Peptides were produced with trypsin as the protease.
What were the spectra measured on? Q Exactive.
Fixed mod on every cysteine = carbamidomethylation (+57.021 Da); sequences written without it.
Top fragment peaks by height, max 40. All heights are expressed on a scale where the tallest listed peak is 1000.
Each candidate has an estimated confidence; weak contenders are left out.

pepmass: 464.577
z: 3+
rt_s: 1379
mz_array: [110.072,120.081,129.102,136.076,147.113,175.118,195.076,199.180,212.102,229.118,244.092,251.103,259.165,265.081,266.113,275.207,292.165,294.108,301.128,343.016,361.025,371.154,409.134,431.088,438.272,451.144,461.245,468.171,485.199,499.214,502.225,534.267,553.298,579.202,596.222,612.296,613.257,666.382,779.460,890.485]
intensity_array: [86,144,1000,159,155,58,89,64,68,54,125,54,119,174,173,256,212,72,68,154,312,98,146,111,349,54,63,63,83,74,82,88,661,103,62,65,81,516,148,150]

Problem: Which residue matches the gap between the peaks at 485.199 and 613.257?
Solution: The residue mass of glutamine (Q) is 128.059, which matches the gap of 128.058.

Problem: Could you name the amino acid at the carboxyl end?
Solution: K = lysine.

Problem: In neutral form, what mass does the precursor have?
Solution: The neutral mass is 1390.709 Da, from (m/z − 1.00728) × 3.

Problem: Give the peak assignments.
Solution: 129.102 [y1-18] | 136.076 [Y immonium] | 147.113 [y1] | 195.076 [b2-17] | 212.102 [b2] | 229.118 [int(ID)] | 244.092 [int(DQ)] | 275.207 [y2] | 292.165 [int(YK)] | 371.154 [int(PSAD)] | 438.272 [y3] | 468.171 [b5-17] | 485.199 [b5] | 499.214 [int(PSADQ)] | 553.298 [y4] | 612.296 [int(PSADQL)] | 613.257 [b6] | 666.382 [y5] | 779.460 [y6]

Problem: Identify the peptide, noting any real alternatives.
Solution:
  NPSADQLIDYKK, probability 0.99

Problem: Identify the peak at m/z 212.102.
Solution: For m/z 212.102, the assignment is b2: the first 2 residues (NP), charge 1+.